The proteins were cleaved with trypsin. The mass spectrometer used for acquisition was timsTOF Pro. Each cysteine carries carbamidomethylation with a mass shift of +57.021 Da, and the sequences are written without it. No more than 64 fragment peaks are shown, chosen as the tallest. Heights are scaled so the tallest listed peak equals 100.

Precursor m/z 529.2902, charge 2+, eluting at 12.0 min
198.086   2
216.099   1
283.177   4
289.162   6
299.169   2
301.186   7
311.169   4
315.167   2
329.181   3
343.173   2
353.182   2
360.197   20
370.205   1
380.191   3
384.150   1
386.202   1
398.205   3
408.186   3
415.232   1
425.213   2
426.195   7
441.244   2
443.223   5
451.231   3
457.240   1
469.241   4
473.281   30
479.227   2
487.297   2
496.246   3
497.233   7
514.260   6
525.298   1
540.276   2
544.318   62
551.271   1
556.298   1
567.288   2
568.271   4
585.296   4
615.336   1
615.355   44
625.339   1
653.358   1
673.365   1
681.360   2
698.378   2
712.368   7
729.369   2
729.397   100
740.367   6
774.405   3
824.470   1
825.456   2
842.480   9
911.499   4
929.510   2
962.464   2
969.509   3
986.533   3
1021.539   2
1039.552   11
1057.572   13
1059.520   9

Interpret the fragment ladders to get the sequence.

The precursor at m/z 529.2902 with charge 2+ has a neutral mass of 1056.566 Da.

The y series goes from the C-terminus, and its starting value is water plus a proton (19.018):
y ion 289.162: +270.144 = a gap that may be N + R (this step gives no order)
y ion 360.197: +71.035 = A
y ion 473.281: +113.084 = L/I
y ion 544.318: +71.037 = A
y ion 615.355: +71.037 = A
y ion 729.397: +114.042 = N
y ion 842.480: +113.083 = L/I
y ion 929.510: +87.030 = S
y ion 986.533: +57.023 = G
Delta (MH+ - last y): 71.04 = A

Reading from the N-terminal end, the b series starts at a proton (1.007):
b ion 216.099: +215.092 = a gap that may be N + T, or Q + S (this step gives no order)
b ion 329.181: +113.082 = L/I
b ion 443.223: +114.042 = N
b ion 514.260: +71.037 = A
b ion 585.296: +71.036 = A
b ion 698.378: +113.082 = L/I

Putting the steps together: AGSLNAALA[270.144]. This is not a full sequence. L stands for leucine or isoleucine, which have the same mass.

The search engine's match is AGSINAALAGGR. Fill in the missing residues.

270.144 Da is GGR, whose residues add up to 270.144.
Total: 1056.568 Da calculated, 1056.566 Da from the precursor.

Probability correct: 99%
Interpreted peaks:
y3: 289.162
y4: 360.197
y5: 473.281
y6: 544.318
y7: 615.355
y8: 729.397
y9: 842.480
y10: 929.510
y11: 986.533
b3: 216.099
b4: 329.181
b5: 443.223
b6: 514.260
b7: 585.296
b8: 698.378
y4-NH3: 343.173
y8-NH3: 712.368
y9-NH3: 825.456
y10-H2O: 911.499
y11-NH3: 969.509
b3-H2O: 198.086
b4-H2O: 311.169
b5-H2O: 425.213
b5-NH3: 426.195
b6-H2O: 496.246
b6-NH3: 497.233
b7-H2O: 567.288
b7-NH3: 568.271
b8-NH3: 681.360
a4: 301.186
prec: 1057.572
int. INA: 299.169
int. SIN: 315.167
int. INAA: 370.205
int. SINA: 386.202